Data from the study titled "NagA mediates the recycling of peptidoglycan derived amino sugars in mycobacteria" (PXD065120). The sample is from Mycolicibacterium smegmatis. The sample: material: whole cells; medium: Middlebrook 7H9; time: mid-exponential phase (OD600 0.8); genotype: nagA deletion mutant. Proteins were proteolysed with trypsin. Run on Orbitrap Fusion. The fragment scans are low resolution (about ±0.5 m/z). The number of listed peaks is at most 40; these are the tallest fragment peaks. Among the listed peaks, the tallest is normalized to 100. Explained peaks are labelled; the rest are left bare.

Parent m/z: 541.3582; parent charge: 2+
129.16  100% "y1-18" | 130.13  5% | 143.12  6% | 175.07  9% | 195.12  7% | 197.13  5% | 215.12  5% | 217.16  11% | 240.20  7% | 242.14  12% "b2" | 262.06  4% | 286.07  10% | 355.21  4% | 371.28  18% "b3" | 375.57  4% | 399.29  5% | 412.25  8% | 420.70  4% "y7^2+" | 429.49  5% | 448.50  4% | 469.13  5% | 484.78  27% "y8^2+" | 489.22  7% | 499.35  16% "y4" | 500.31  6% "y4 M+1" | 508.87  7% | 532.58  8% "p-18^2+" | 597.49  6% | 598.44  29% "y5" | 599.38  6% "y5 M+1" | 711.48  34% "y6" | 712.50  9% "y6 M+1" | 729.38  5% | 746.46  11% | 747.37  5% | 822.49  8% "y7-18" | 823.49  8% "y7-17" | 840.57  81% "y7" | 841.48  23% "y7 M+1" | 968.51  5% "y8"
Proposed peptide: IKEIVVRPK [99%]
Formula: C50H92N14O12
Precursor error: -0.1 ppm
Matched intensity: 73%
Bonds covered: 5 of 8
From protein: Anion-transporting ATPase (MSMEI_6033, I7FME3)
Precursor neutral mass: 1080.702 Da